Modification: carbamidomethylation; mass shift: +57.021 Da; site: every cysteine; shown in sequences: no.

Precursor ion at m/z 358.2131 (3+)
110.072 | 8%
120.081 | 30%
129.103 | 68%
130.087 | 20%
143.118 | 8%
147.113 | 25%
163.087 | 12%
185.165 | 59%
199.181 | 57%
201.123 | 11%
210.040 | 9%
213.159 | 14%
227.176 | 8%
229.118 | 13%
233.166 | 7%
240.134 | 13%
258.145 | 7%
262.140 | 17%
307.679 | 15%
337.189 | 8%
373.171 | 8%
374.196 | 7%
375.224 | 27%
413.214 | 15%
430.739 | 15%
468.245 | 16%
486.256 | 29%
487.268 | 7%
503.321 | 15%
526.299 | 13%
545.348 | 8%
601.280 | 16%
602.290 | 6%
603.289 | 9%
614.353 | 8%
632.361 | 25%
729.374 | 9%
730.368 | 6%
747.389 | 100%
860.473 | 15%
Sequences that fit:
  VLIDEKLDK 99%
PTMs: none
Precursor mass error: -0.1 ppm
Intensity explained: 77%
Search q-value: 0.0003
From protein: Molybdopterin molybdenumtransferase (CD630_20690, Q188D6)
Position in protein: 303-311
Organism: Clostridioides difficile
Residues whose order the peaks leave open: V1-L2
Fragment annotation: {"147.113": "y1", "262.140": "y2", "375.224": "y3", "503.321": "y4", "632.361": "y5", "747.389": "y6", "374.196": "y6++", "860.473": "y7", "430.739": "y7++", "213.159": "b2", "129.103": "y1-H2O", "130.087": "y1-NH3", "614.353": "y5-H2O", "307.679": "y5-H2O++", "729.374": "y6-H2O", "730.368": "y6-NH3", "185.165": "a2", "199.181": "internal-LI-CO", "201.123": "internal-ID-CO", "227.176": "internal-LI", "229.118": "internal-ID", "240.134": "internal-EK-H2O", "258.145": "internal-EK", "373.171": "internal-DEK", "486.256": "internal-IDEK"}

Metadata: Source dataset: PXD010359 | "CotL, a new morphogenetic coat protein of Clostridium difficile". Origin (species): Clostridioides difficile 630. Enzyme: trypsin. Tandem mass spectra were obtained on Q Exactive HF by means of HCD fragmentation.